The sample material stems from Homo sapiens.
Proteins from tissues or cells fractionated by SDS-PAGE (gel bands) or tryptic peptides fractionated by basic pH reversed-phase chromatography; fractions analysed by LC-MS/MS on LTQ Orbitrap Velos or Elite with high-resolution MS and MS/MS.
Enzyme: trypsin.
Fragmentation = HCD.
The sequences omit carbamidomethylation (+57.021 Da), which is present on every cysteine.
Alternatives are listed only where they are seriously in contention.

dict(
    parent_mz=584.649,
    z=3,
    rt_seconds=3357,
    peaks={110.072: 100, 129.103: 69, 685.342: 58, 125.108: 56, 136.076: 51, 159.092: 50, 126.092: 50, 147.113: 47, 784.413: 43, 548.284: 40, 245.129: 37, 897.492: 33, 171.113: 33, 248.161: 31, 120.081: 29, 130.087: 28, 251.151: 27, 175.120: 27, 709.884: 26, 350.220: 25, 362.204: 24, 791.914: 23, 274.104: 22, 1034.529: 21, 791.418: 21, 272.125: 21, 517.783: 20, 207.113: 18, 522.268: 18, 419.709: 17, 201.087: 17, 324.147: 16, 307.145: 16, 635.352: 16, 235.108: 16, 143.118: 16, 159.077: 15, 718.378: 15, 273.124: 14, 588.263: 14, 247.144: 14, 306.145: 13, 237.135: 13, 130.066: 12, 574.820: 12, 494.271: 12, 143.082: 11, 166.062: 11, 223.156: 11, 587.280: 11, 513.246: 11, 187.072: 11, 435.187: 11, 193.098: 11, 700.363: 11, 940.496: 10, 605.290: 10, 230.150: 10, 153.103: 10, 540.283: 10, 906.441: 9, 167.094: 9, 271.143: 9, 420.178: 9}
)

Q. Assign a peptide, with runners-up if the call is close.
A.
  [+42.0106]-KYAAELHLVHWNTK - near certain, 99%

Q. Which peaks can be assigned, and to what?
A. {"110.072": "H immonium", "129.103": "y1-18", "685.342": "y5", "136.076": "Y immonium", "159.092": "W immonium", "147.113": "y1", "784.413": "y6", "548.284": "y4", "897.492": "y7", "171.113": "b1", "248.161": "y2", "130.087": "y1-17", "251.151": "int LH", "709.884": "y12^2", "350.220": "int HLV", "362.204": "y3", "791.914": "y13^2 13C", "791.418": "y13^2", "272.125": "int AAE", "517.783": "y8^2", "207.113": "int YA-28", "419.709": "b7-17^2", "201.087": "int AE", "324.147": "int HW", "235.108": "int YA", "143.118": "a1", "159.077": "b2-17^2", "718.378": "b6", "588.263": "b5-17", "306.145": "int YAA", "237.135": "int VH", "143.082": "int AA", "223.156": "int LH-28", "587.280": "b5-18", "435.187": "int YAAE", "700.363": "b6-18", "605.290": "b5", "230.150": "y2-18"}

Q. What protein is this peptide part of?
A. Carbonic anhydrase 2 (CA2, P00918), residues 113 to 126.